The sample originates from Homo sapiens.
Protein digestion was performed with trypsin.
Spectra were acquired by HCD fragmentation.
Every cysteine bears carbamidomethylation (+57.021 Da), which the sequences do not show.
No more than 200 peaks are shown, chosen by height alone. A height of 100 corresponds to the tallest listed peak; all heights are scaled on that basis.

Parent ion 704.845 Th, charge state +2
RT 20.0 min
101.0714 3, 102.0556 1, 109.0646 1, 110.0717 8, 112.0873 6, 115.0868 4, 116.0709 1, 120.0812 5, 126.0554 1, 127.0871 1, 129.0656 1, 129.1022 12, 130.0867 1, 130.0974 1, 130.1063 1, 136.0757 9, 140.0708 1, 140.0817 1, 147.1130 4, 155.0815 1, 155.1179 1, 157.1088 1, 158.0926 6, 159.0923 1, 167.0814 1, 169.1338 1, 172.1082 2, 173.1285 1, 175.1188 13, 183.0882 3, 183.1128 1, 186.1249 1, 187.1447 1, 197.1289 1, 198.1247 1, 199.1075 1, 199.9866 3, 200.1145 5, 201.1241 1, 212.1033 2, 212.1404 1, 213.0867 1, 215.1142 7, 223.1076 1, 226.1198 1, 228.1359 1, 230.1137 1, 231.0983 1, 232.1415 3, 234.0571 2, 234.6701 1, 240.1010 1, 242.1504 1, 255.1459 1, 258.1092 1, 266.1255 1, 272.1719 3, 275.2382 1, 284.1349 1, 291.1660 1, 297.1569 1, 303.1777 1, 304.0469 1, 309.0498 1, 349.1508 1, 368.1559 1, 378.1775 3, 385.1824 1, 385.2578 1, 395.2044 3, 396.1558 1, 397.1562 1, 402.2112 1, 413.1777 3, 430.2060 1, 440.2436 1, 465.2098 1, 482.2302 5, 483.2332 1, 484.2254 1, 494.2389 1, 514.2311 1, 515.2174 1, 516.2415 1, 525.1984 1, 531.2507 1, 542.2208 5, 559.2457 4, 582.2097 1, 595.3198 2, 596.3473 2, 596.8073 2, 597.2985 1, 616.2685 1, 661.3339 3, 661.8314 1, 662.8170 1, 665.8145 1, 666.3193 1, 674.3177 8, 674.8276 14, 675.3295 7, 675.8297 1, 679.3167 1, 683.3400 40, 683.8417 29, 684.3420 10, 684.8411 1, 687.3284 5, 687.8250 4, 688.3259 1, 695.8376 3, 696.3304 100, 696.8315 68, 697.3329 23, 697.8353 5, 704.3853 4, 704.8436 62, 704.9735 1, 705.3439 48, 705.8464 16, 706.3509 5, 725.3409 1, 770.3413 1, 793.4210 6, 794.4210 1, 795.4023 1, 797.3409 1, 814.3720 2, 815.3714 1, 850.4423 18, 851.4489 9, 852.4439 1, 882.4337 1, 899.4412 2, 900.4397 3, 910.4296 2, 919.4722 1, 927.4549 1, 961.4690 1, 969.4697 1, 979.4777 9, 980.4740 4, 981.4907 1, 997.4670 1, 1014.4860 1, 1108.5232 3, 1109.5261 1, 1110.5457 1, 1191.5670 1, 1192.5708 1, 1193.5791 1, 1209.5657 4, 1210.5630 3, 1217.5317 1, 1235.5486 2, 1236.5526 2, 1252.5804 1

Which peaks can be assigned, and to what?
175.1188 -> y1 +R; 232.1415 -> y2 +G; 395.2044 -> y3 +Y; 482.2302 -> y4 +S; 595.3198 -> y5 +L; 793.4210 -> y7 +PT; 850.4423 -> y8 +G; 979.4777 -> y9 +E; 1108.5232 -> y10 +E; 1209.5657 -> y11 +T; 200.1145 -> b1 +(carb)-R; 430.2060 -> b3 +TE; 559.2457 -> b4 +E; 616.2685 -> b5 +G; 814.3720 -> b7 +PT; 927.4549 -> b8 +L; 1014.4860 -> b9 +S; 157.1088 -> y1-H2O; 158.0926 -> y1-NH3; 215.1142 -> y2-NH3; 378.1775 -> y3-NH3; 465.2098 -> y4-NH3; 961.4690 -> y9-H2O; 1191.5670 -> y11-H2O; 284.1349 -> b2-NH3; 413.1777 -> b3-NH3; 542.2208 -> b4-NH3; 797.3409 -> b7-NH3; 910.4296 -> b8-NH3; 997.4670 -> b9-NH3; 1217.5317 -> b11-NH3; 402.2112 -> a3; 531.2507 -> a4; 695.8376 -> p-H2O++; 696.3304 -> p-NH3++; 704.8436 -> p++; 127.0871 -> internal GP-CO; 155.0815 -> internal GP; 173.1285 -> internal LS-CO; 183.1128 -> internal LS-H2O; 199.1075 -> internal PT; 201.1241 -> internal LS; 213.0867 -> internal TE-H2O; 231.0983 -> internal TE; 102.0556 -> imm(E); 112.0873 -> imm(R-NH3); 136.0757 -> imm(Y); 483.2332 -> y4 M+1; 696.8315 -> p-NH3++ M+1; 697.3329 -> p-NH3++ M+2; 697.8353 -> p-NH3++ M+3; 705.3439 -> p++ M+1; 705.8464 -> p++ M+2; 706.3509 -> p++ M+3; 794.4210 -> y7 M+1; 815.3714 -> b7 M+1; 851.4489 -> y8 M+1; 980.4740 -> y9 M+1; 1109.5261 -> y10 M+1; 1192.5708 -> y11-H2O M+1; 1193.5791 -> y11-H2O M+2; 1210.5630 -> y11 M+1

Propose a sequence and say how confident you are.
(carb)-RTEEGPTLSYGR (99%)